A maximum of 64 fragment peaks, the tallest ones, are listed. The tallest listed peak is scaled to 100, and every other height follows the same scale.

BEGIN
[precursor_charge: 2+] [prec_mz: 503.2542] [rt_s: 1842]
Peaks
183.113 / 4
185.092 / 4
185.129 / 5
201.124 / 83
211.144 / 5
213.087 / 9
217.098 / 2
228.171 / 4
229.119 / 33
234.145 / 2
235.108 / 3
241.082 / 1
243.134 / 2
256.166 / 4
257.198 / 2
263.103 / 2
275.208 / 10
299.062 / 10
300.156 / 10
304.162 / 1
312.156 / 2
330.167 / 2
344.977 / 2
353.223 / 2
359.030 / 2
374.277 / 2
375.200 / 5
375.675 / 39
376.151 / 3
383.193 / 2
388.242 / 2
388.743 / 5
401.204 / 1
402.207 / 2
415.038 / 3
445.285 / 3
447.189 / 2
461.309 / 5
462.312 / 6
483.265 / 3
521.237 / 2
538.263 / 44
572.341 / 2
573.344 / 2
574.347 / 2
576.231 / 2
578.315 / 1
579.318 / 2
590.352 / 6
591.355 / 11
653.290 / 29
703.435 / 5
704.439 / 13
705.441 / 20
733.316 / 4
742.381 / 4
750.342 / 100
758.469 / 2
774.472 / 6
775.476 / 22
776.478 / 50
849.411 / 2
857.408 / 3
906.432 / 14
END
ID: VGVPDYAER (confident)
Mods: none; Formula: C44H68N12O15; Monoisotopic mass: 1004.4927 Da; Precursor error: +1.1 ppm; Share of listed intensity explained: 41%; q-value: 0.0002; Protein: Schlafen AlbA-2 domain-containing protein (CT0676, Q8KEL2); Protein positions: 285-293; Precursor neutral mass: 1004.494 Da
Assignments: {"a3": 228.171, "b3": 256.166, "y2": 304.162, "internal-VPD": 312.156, "b4": 353.223, "y3": 375.200, "y6++": 375.675, "internal-PDY": 376.151, "internal-PDYA": 447.189, "y4-NH3": 521.237, "y4": 538.263, "internal-PDYAE": 576.231, "y5": 653.290, "y6-NH3": 733.316, "y6": 750.342, "y7": 849.411, "y8": 906.432}
Likely co-fragmented peptide: DLALESVKK/2 at m/z 501.80, with b2 229.119, y2 275.208, b3 300.156, y3 374.277, y4 461.309, y5 590.352, y6 703.435, y7 774.472

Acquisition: Sample species: Chlorobaculum tepidum TLS. Sample conditions: material: extracellular sulfur globules; time: 40 hours post incubation. Protease: trypsin. Ions fragmented via HCD.